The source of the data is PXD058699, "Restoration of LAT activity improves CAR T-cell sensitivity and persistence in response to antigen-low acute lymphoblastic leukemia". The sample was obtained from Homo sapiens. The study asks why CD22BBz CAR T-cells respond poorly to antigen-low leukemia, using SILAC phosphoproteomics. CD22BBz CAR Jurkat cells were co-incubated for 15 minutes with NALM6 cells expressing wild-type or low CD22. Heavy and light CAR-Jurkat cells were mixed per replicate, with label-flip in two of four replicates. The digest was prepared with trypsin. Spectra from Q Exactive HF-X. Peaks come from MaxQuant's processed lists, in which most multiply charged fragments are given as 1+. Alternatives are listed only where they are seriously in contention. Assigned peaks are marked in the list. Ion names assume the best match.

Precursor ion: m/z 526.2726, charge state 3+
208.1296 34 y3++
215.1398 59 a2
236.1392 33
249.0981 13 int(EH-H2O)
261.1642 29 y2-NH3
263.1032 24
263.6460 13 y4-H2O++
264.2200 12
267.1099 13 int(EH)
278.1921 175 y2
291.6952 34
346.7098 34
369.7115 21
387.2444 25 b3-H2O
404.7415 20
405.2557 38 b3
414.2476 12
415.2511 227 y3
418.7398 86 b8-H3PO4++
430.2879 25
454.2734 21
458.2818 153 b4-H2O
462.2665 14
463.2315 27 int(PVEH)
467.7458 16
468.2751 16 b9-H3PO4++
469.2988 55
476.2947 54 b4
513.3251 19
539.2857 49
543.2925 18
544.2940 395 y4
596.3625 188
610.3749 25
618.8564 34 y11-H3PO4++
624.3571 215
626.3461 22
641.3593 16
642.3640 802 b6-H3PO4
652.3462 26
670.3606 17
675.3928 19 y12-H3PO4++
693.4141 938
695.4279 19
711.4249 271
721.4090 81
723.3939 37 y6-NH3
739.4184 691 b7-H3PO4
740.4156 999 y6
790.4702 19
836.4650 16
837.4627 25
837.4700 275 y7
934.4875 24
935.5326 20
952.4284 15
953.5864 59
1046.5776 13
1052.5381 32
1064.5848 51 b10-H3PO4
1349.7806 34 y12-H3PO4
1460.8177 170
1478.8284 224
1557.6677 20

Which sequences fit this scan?
ELR[Label:13C(6)]APS[Phospho]PPVEHPR[Label:13C(6)]
Estimated probability: 99%

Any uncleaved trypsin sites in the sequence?
No.

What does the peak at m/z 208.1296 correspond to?
The signal at m/z 208.1296 is annotated y3++: the last 3 residues (HPR), charge 2+.

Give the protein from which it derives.
Proline and serine-rich protein 2 (PROSER2, Q86WR7), residues 174 to 186.